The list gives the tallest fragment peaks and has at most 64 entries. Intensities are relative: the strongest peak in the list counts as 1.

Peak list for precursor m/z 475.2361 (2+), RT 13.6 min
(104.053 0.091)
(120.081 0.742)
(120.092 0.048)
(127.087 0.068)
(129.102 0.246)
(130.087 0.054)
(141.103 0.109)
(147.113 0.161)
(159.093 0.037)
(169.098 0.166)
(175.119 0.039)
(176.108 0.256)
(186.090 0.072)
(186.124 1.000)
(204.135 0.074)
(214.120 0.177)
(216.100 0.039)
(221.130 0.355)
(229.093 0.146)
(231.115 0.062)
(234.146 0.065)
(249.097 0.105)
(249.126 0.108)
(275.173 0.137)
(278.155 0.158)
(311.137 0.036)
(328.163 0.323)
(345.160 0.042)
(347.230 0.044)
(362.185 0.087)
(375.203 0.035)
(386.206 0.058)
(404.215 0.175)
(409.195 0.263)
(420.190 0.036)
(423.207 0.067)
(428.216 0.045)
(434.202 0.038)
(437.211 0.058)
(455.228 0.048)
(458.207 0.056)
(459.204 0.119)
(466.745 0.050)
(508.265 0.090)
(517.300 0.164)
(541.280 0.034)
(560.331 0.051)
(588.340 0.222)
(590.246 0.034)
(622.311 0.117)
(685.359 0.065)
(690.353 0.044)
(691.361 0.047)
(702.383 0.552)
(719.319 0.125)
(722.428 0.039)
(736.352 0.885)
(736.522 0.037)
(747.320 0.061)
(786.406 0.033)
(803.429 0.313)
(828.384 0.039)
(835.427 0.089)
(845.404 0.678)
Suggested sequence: NVNNVMMK (0.99)
Elemental formula: C38H68N12O12S2
Calculated monoisotopic mass: 948.4521 Da
Matched intensity: 41%
Bond coverage: 7 of 7
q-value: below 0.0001
Measured neutral mass: 948.458 Da
Residues the ladder does not order: none
What each peak is: 186.124 a2, 736.352 y6, 328.163 b3, 409.195 y3, 129.102 y1-H2O, 214.120 b2, 147.113 y1, 278.155 y2, 719.319 y6-NH3, 459.204 int NNVM, 622.311 y5, 104.053 M immonium, 508.265 y4, 835.427 y7, 130.087 y1-NH3, 345.160 int NVM, 311.137 b3-NH3, 541.280 b5
Probable second peptide in the scan: FTNAIEAGK, charge 2, m/z 475.75; its peaks: 204.135 y2, 249.126 b2, 275.173 y3, 404.215 y4, 517.300 y5, 588.340 y6, 702.383 y7, 803.429 y8

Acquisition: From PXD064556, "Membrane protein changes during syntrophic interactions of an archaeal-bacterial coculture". Species in the dataset: Nitratidesulfovibrio vulgaris str. Hildenborough and Methanococcus maripaludis S2. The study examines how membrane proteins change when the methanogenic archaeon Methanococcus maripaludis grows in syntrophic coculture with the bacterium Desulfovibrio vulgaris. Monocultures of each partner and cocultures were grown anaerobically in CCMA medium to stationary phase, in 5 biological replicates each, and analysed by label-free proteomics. Sample conditions: material: whole cells; medium: CCMA medium, anaerobic, 37 °C; time: stationary phase. The proteins underwent trypsin digestion. The spectra come from Orbitrap Exploris 480, and fragmentation was by HCD.